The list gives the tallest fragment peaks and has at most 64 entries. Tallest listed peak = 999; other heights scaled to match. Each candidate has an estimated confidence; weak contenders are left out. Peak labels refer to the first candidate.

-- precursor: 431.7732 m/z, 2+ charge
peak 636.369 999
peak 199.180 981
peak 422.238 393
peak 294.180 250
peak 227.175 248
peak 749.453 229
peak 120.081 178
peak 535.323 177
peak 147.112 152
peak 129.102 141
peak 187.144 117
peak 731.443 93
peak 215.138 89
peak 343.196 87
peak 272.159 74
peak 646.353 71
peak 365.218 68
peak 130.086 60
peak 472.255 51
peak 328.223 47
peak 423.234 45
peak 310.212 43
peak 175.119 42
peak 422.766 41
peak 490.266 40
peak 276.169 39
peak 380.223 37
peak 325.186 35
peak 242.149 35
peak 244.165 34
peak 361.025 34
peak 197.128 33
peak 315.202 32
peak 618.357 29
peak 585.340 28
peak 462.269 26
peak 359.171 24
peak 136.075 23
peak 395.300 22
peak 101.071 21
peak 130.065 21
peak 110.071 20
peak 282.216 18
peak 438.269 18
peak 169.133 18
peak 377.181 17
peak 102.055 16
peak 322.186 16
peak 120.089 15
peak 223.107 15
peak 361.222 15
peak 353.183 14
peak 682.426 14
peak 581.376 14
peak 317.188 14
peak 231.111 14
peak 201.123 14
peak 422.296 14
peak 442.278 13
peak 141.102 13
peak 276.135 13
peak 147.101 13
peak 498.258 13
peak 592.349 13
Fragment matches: y1 +K = 147.112, y2 +F = 294.180, y3 +A = 365.218, y4 +G = 422.238, y5 +I = 535.323, y6 +T = 636.369, y7 +L = 749.453, b2 +LL = 227.175, b3 +T = 328.223, y1-18 = 129.102, y1-17 = 130.086, y2-18 = 276.169, y6-18 = 618.357, y7-18 = 731.443, b3-18 = 310.212, a2 = 199.180, prec-18(2+) = 422.766, internal LT-28 = 187.144, internal LT-18 = 197.128, internal LT = 215.138, internal IGA = 242.149, internal TIG = 272.159, internal GAF = 276.135, internal TIGA = 343.196, imm(F) = 120.081
Peptide: LLTIGAFK, 0.99
Modified residues: none
Elemental formula: C42H71N9O10
Calculated mass: 861.5324 Da
Mass error: -0.6 ppm
Share of listed intensity explained: 83%
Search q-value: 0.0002
Source protein: Vacuolar protein sorting-associated protein 29 (AXG93_1617s1060, A0A176W8D3)
Position in protein: 75-82
Taxon: Marchantia polymorpha
Observed mass: 861.532 Da
Residues whose order the peaks leave open: none

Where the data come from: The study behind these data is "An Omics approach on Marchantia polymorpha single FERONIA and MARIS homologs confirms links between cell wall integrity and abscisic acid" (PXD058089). The sample analysed here came from Marchantia polymorpha. Conditions of this sample: run type: fraction series; material: thallus with rhizoids; pooled conditions: Tak-1, Tak-2, Mpfer-1, Mpmri-1; extract: strong cation exchange fractionation; fraction: SCX fraction 8. The peptides result from digestion with trypsin. Acquisition: HCD on Q Exactive Plus.